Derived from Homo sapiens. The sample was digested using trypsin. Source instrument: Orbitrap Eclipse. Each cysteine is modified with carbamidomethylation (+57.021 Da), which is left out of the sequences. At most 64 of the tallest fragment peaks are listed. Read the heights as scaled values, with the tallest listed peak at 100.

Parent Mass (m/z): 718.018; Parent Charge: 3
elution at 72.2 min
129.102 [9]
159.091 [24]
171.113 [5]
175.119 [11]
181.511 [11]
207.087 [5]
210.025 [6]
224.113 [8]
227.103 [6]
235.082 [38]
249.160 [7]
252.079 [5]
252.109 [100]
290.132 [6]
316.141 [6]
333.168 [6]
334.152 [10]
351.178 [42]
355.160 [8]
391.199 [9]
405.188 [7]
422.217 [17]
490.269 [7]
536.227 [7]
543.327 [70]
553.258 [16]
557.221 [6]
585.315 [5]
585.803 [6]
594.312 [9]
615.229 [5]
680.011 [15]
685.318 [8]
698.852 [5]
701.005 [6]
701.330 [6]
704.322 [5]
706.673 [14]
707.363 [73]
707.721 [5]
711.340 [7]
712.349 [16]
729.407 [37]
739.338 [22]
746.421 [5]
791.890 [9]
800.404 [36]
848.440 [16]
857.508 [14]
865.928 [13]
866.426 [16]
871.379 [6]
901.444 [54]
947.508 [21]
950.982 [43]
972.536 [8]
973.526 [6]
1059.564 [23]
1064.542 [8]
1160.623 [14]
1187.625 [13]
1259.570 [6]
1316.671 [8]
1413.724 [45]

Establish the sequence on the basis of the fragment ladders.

Precursor: m/z 718.018; charge: 3+; neutral mass: 2151.032 Da.

y ladder as read from the C-terminus, with water plus a proton (19.018) as the base:
y1 175.119: +156.101 = R
y(n) 543.327: +368.208 = a stretch of undetermined residues
y(n) 729.407: +186.080 = W
y(n) 857.508: +128.101 = K
y(n) 972.536: +115.028 = D
y(n) 1059.564: +87.028 = S
y(n) 1187.625: +128.061 = Q
y(n) 1316.671: +129.046 = E
y(n) 1413.724: +97.053 = P
Final y -> MH+: 738.32 = a stretch of undetermined residues

b ladder as read from the N-terminus, with a proton (1.007) as the base:
b2 252.109: +251.102 = perhaps H + N (order unknown)
b3 351.178: +99.069 = V
b4 422.217: +71.039 = A
b5 553.258: +131.041 = M
b6 739.338: +186.080 = W

The steps fix <251.102>VAMWPEQSDKW<368.208>R, where a mass stands for residues that they leave open.

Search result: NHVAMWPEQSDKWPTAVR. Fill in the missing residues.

Gap 251.102 -> NH (251.102)
Gap 368.208 -> PTAV (368.206)
The peptide's calculated mass is 2151.032 Da.

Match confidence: 0.99
Fragment assignments:
175.119,y1+ +R
543.327,y5+
729.407,y6+ +W
857.508,y7+ +K
972.536,y8+ +D
1059.564,y9+ +S
1187.625,y10+ +Q
594.312,y10++
1316.671,y11+ +E
1413.724,y12+ +P
707.363,y12++
800.404,y13++ +W
865.928,y14++ +M
901.444,y15++ +A
950.982,y16++ +V
680.011,y17+++ +H
252.109,b2+ +NH
351.178,b3+ +V
422.217,b4+ +A
553.258,b5+ +M
739.338,b6+ +W
585.315,y10-H2O++
585.803,y10-NH3++
698.852,y12-NH3++
791.890,y13-NH3++
235.082,b2-NH3+
333.168,b3-H2O+
334.152,b3-NH3+
405.188,b4-NH3+
536.227,b5-NH3+
224.113,a2+
711.340,a6+
712.349,precursor-NH3+++
171.113,int(VA)
227.103,int(PE)
355.160,int(PEQ)
557.221,int(PEQSD)
685.318,int(PEQSDK)
159.091,imm(W)
866.426,y14++ M+1